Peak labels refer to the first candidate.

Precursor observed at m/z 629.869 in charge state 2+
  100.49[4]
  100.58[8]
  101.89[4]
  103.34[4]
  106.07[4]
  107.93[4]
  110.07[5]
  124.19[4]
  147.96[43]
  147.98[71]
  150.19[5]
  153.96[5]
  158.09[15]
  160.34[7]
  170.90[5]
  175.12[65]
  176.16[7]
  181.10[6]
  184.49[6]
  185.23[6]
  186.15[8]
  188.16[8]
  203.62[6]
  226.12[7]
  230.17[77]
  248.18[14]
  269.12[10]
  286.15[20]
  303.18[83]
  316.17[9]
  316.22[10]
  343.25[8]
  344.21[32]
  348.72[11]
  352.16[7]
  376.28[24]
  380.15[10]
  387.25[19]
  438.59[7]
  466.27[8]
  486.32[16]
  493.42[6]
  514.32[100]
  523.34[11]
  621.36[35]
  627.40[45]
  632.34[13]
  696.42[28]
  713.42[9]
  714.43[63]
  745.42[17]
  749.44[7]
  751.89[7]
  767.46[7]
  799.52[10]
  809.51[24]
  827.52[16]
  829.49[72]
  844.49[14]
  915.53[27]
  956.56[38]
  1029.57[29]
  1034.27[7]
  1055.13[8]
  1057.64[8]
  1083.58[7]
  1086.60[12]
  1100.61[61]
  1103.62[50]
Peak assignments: 175.12: y1 +R, 303.18: y2 +Q, 632.34: y5 +SLE, 745.42: y6 +L, 844.49: y7 +V, 915.53: y8 +A, 344.21: b1 +[+229.1629]-N, 514.32: b3 +AV, 627.40: b4 +L, 714.43: b5 +S, 827.52: b6 +L, 956.56: b7 +E, 158.09: y1-NH3, 286.15: y2-NH3, 696.42: b5-H2O, 809.51: b6-H2O, 316.22: a1, 387.25: a2, 486.32: a3, 799.52: a6, 621.36: precursor-NH3^2, 230.17: cleaved tag
Proposed peptide: [+229.1629]-NAVLSLEQR - very high, 99%
Molecular formula: C51[13C]4H96N15[15N]O17
Bond coverage: 8 of 8
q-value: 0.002
Precursor neutral mass: 1257.723 Da
Residues whose order the peaks leave open: none

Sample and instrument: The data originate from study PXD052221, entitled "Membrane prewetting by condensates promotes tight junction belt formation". The origin of the sample is Canis lupus familiaris. Conditions of this sample: strain: MDCK-II. Digestion protease: trypsin. Mass spectrometer: Orbitrap Fusion Lumos.